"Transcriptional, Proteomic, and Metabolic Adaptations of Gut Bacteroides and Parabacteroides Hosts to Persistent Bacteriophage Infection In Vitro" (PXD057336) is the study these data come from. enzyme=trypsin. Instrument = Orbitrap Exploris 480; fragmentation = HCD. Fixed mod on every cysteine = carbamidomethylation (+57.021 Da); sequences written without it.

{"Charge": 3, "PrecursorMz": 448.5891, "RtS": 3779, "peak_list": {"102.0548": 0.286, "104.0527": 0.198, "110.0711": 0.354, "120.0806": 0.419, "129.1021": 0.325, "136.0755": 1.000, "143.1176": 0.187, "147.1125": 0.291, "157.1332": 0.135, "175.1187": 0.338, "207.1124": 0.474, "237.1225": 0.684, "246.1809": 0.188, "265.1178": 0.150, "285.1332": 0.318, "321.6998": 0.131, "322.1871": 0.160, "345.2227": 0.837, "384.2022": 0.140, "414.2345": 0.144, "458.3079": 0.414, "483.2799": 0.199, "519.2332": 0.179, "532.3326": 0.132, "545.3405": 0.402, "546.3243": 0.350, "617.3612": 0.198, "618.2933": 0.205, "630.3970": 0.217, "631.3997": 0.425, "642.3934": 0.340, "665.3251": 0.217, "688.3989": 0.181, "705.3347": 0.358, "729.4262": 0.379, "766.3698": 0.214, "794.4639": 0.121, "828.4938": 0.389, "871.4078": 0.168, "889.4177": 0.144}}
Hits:
1. TAVAAIEAAGGSVVK, strong
Mods: none
Molecular formula: C58H102N16O20
Theoretical neutral mass: 1342.7456 Da
Precursor mass error: -0.1 ppm
Intensity explained: 16%
Bond coverage: 6 of 14
Organism: Bacteroides intestinalis
Order not shown by the fragments: T1-A5, I6-E7, G10-V13
Annotated peaks:
mz,ion
546.3243,y6
129.1021,y1-18
147.1125,y1
102.0548,E immonium
617.3612,y7
246.1809,y2
688.3989,y8
414.2345,b5
Likely interfering peptide: AYFHVSPSIGIR (3+), giving y1 175.1187, y3 345.2227, y4 458.3079, b4 519.2332, y5 545.3405, y6 642.3934, b6 705.3347, y7 729.4262, y8 828.4938, b8 889.4177